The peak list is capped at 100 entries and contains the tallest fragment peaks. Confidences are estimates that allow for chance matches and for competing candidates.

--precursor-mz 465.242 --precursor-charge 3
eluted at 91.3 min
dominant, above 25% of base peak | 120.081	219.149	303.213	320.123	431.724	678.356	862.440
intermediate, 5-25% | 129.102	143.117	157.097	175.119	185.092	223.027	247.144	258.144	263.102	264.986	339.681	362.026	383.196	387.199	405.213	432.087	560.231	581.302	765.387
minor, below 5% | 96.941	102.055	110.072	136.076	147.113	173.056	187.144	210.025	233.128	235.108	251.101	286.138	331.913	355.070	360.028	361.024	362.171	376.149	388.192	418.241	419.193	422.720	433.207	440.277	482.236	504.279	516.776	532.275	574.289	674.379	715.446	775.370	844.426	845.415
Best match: VFDGIPSPYDKR
Match confidence: 99%
Modified residues: none
Chemical formula: C64H96N16O19
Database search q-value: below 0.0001
Assigned peaks: 120.081 is Imm-F; 136.076 is Imm-Y; 157.097 is PS-CO internal; 173.056 is DG internal; 175.119 is y(1); 185.092 is PS internal; 219.149 is a(2); 235.108 is FD-CO internal; 247.144 is b(2); 263.102 is FD internal; 286.138 is DGI internal; 303.213 is y(2); 320.123 is FDG internal; 339.681 is y(5) 2+; 362.171 is b(3); 376.149 is PYD internal; 383.196 is y(6) 2+; 418.241 is y(3); 419.193 is b(4); 422.720 is y(7)-H2O 2+; 431.724 is y(7) 2+; 433.207 is FDGI internal; 504.279 is a(5); 516.776 is y(9) 2+; 532.275 is b(5); 560.231 is PSPYD internal; 574.289 is y(10) 2+; 581.302 is y(4); 678.356 is y(5); 765.387 is y(6); 844.426 is y(7)-H2O; 845.415 is y(7)-NH3; 862.440 is y(7)

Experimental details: organism=Drosophila melanogaster. Sample conditions: material: whole larvae lysate; extract: anti-Myc immunoprecipitation. The digest was prepared with trypsin. Source instrument: Q Exactive.